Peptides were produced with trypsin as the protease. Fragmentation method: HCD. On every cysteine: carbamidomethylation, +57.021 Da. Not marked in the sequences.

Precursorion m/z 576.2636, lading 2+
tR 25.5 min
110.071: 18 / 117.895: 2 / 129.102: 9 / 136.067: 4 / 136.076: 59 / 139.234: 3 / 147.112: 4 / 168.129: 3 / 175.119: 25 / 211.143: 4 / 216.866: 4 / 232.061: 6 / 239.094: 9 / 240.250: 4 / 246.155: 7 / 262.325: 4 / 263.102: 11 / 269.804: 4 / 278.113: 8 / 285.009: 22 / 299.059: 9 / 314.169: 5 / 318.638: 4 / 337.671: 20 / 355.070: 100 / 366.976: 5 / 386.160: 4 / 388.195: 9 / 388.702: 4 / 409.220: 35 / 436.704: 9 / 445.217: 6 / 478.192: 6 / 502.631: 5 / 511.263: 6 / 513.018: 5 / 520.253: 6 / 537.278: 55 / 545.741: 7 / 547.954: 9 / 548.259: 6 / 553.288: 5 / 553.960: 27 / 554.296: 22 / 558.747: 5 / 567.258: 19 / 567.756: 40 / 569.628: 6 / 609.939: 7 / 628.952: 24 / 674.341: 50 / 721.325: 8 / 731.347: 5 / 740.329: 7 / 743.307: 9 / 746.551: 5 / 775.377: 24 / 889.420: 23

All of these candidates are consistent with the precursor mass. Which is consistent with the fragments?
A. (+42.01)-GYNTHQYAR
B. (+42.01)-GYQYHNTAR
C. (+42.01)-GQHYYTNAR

A, sequence (+42.01)-GYNTHQYAR. The counts of b and y ions that match are 13 for A, 5 for B and 2 for C.

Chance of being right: 99%
Annotated peaks: 110.071 = H immonium, 136.076 = Y immonium, 175.119 = y1, 246.155 = y2, 263.102 = b2, 278.113 = YN internal, 337.671 = y5^2+, 388.195 = y6^2+, 409.220 = y3, 436.704 = y7-17^2+, 445.217 = y7^2+, 478.192 = b4, 520.253 = y4-17, 537.278 = y4, 567.258 = prec-18^2+, 567.756 = prec-17^2+, 674.341 = y5, 743.307 = b6, 775.377 = y6, 889.420 = y7